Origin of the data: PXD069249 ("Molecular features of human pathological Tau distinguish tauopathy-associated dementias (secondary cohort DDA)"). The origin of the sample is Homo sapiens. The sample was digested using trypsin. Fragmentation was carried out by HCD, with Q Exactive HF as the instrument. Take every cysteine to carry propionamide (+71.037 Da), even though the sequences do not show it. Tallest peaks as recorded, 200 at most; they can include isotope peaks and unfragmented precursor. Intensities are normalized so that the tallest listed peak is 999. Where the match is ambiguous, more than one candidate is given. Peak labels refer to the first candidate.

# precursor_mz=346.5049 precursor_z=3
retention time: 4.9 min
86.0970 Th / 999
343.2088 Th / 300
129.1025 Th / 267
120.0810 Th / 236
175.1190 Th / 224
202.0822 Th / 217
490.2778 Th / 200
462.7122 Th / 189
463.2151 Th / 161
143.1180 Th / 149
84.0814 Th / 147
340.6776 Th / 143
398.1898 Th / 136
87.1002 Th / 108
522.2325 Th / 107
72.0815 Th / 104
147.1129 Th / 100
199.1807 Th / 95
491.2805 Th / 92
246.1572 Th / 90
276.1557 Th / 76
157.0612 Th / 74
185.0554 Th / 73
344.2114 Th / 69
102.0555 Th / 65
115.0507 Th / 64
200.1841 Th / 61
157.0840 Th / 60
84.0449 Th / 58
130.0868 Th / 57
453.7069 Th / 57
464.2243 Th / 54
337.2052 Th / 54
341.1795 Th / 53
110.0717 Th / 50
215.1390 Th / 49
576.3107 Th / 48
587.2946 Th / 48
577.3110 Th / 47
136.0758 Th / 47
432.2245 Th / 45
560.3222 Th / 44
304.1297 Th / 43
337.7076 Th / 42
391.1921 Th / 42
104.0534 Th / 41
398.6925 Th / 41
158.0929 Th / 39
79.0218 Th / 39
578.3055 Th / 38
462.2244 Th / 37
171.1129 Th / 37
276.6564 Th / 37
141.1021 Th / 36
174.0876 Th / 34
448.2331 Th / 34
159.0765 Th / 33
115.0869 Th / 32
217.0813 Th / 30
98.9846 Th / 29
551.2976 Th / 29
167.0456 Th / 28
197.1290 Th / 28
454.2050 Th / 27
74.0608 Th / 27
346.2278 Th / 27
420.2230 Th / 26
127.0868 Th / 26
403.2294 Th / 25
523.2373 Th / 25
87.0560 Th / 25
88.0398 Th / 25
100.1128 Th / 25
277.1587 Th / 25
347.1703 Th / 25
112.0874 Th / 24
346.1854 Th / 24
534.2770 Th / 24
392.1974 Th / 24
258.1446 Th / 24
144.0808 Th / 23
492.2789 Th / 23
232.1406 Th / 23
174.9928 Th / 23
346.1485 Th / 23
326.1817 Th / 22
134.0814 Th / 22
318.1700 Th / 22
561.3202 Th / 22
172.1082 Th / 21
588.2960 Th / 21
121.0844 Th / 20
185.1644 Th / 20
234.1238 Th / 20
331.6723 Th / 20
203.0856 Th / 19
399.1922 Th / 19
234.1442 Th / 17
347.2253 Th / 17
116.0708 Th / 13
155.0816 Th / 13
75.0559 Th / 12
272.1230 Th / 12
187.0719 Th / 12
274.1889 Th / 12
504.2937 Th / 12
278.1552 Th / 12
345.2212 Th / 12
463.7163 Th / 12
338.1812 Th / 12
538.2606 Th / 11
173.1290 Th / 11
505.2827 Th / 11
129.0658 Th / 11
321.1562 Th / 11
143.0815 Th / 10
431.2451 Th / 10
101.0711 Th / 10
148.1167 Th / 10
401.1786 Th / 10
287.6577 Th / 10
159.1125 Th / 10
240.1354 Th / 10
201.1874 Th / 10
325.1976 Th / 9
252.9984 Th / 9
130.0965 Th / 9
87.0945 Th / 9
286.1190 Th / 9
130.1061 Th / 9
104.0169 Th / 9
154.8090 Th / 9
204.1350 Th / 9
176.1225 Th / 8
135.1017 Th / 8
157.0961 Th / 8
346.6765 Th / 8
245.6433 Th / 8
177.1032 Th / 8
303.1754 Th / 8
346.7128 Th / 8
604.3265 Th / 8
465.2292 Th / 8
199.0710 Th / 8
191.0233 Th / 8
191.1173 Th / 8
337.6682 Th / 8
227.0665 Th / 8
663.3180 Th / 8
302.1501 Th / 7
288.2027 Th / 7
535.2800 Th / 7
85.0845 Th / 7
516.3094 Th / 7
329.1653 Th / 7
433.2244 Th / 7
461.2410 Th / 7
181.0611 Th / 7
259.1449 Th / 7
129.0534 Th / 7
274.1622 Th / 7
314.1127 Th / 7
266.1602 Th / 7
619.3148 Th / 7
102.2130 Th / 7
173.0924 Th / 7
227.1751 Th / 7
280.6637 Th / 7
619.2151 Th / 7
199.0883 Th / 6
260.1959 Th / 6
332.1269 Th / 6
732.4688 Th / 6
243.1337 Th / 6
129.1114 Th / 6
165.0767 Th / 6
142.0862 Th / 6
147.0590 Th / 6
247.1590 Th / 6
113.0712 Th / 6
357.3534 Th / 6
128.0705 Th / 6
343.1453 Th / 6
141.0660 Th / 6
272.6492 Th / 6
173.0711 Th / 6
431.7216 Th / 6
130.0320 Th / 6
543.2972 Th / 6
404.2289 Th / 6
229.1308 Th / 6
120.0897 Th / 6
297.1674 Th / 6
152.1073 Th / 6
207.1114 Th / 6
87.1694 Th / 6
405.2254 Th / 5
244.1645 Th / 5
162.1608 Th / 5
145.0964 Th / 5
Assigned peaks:
175.1190  y1 +R
338.1812  y2 +Y
551.2976  y4 +GR
276.1557  y4++
340.6776  y5++ +E
398.1898  y6++ +D
462.7122  y7++ +E
243.1337  b2 +LE
158.0929  y1-NH3
321.1562  y2-NH3
534.2770  y4-NH3
663.3180  y5-NH3
331.6723  y5-H2O++
453.7069  y7-H2O++
215.1390  a2
84.0449  E-H2O immonium
86.0970  L/I immonium
88.0398  D immonium
102.0555  E immonium
112.0874  R-NH3 immonium
136.0758  Y immonium
87.1002  L/I immonium M+1
176.1225  y1 M+1
276.6564  y4++ M+1
277.1587  y4++ M+2
341.1795  y5++ M+1
398.6925  y6++ M+1
399.1922  y6++ M+2
454.2050  y7-H2O++ M+1
463.2151  y7++ M+1
463.7163  y7++ M+2
535.2800  y4-NH3 M+1
Proposed peptide: LEDEGRYR - very high
PTMs: none
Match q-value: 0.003
Protein: Hyaluronan and proteoglycan link protein 2 (HAPLN2, Q9GZV7)
Residues: 120-127
Taxon: Homo sapiens